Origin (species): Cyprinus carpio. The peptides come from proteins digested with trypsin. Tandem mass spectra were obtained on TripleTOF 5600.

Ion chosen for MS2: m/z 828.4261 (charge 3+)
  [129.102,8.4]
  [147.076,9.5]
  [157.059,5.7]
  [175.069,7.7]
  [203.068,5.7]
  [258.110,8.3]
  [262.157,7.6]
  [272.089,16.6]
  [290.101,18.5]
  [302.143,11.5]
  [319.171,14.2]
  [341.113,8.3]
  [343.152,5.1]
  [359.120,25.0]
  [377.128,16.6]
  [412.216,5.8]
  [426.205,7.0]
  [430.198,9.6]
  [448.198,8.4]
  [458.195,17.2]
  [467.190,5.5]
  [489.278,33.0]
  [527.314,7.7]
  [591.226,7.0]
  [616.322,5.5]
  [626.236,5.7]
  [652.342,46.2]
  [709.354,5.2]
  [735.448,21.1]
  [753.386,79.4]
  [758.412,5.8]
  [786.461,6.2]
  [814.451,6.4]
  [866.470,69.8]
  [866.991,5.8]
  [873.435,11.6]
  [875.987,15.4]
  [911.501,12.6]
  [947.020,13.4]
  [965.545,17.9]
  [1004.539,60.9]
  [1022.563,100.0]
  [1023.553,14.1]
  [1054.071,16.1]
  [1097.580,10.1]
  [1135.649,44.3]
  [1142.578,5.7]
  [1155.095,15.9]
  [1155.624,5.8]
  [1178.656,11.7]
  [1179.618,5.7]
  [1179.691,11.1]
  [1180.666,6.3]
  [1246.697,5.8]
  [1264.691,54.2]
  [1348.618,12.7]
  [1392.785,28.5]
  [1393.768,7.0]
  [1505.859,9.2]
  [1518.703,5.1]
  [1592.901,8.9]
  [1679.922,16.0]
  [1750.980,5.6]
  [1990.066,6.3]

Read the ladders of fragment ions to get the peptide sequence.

Precursor: m/z 828.4261; charge: 3+; neutral mass: 2482.256 Da.

y series from the C-terminal end, starting value H2O + H+ (19.018):
y 319.171: +300.153 = a gap of unknown composition
y 489.278: +170.107 = possibly A + V, or G + L/I (order not shown)
y 652.342: +163.064 = Y
y 753.386: +101.044 = T
y 866.470: +113.084 = L/I
y 965.545: +99.075 = V
y 1022.563: +57.018 = G
y 1135.649: +113.086 = L/I
y 1264.691: +129.042 = E
y 1392.785: +128.094 = K
y 1505.859: +113.074 = L/I
y 1592.901: +87.042 = S
y 1679.922: +87.021 = S
Gap from the last y ion to MH+: 803.34 = a gap of unknown composition

b series from the N-terminal end, starting value H+ (1.007):
b2 175.069: +174.062 = tentatively S + S
b3 290.101: +115.032 = D
b4 377.128: +87.027 = S
b6 591.226: +214.098 = possibly D + V (order not shown)
b 1348.618: +757.392 = a gap of unknown composition

Given the precursor mass, the b ion at 591.226 and the y ion at 1679.922 break bonds that are 213.12 apart: possibly G + R, or N + V (order not shown)

What the steps support is [174.062]DS[214.098][213.12]SSLKELGVLTY[170.107][300.153]; they leave the rest open. Any L could be I.

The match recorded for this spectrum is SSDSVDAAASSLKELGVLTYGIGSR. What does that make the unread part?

174.062: SS, 174.064 by calculation
214.098: VD, 214.095 by calculation
213.12: AAA, 213.111 by calculation
170.107: GI, 170.106 by calculation
300.153: GSR, 300.155 by calculation
The peptide's calculated mass is 2482.255 Da.

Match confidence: 0.99
Ion assignments: 319.171 = y3+; 489.278 = y5+; 652.342 = y6+; 753.386 = y7+; 866.470 = y8+; 965.545 = y9+; 1022.563 = y10+; 1135.649 = y11+; 1264.691 = y12+; 1392.785 = y13+; 1505.859 = y14+; 1592.901 = y15+; 1679.922 = y16+; 1750.980 = y17+; 875.987 = y17++; 911.501 = y18++; 947.020 = y19++; 1004.539 = y20++; 1054.071 = y21++; 1097.580 = y22++; 175.069 = b2+; 290.101 = b3+; 377.128 = b4+; 591.226 = b6+; 1348.618 = b14+; 1518.703 = b16+; 1155.095 = b24++; 302.143 = y3-NH3+; 1246.697 = y12-H2O+; 866.991 = y17-H2O++; 1990.066 = y20-H2O+; 157.059 = b2-H2O+; 272.089 = b3-H2O+; 359.120 = b4-H2O+; 458.195 = b5-H2O+; 147.076 = a2+; 203.068 = SD internal; 258.110 = DAA internal